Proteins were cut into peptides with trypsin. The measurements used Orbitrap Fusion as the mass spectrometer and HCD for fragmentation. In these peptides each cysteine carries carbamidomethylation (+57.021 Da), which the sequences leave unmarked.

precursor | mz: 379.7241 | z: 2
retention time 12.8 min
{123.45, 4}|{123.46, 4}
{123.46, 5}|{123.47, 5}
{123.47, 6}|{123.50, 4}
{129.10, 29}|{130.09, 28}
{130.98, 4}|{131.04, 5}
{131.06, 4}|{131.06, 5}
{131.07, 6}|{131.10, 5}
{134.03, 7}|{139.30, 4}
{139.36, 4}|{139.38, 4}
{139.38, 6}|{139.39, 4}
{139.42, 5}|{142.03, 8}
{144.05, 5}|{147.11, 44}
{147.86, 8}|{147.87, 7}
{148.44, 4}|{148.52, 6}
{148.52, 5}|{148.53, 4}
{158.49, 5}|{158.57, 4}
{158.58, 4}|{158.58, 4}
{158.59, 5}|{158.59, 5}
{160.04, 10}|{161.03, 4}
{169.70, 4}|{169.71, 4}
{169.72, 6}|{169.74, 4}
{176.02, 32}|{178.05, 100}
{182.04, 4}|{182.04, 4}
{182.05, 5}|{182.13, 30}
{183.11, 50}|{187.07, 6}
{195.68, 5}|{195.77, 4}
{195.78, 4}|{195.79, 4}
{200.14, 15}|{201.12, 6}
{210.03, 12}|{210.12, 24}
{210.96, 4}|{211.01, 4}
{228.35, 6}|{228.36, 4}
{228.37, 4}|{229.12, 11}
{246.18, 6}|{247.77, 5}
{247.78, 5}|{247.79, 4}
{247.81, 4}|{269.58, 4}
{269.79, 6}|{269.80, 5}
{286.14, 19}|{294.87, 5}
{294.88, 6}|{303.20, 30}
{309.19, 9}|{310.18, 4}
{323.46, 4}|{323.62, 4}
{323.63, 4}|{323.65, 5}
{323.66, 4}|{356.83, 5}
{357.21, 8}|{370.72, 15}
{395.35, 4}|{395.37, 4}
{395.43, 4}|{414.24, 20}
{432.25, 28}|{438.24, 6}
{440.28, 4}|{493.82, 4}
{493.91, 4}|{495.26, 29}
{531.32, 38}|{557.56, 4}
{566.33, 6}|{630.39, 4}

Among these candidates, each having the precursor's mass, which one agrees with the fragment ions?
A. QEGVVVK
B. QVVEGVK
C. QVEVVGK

The answer is QVVEGVK, option B. Matching b and y ions: 3 for A, 6 for B and 4 for C.

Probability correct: 0.99
Peak assignments: 147.11 (y1); 246.18 (y2); 303.20 (y3); 432.25 (y4); 531.32 (y5); 630.39 (y6); 129.10 (y1-H2O); 130.09 (y1-NH3); 414.24 (y4-H2O); 210.12 (b2-H2O); 309.19 (b3-H2O); 310.18 (b3-NH3); 438.24 (b4-H2O); 495.26 (b5-H2O); 200.14 (a2); 370.72 (parent-H2O++); 286.14 (internal VEG)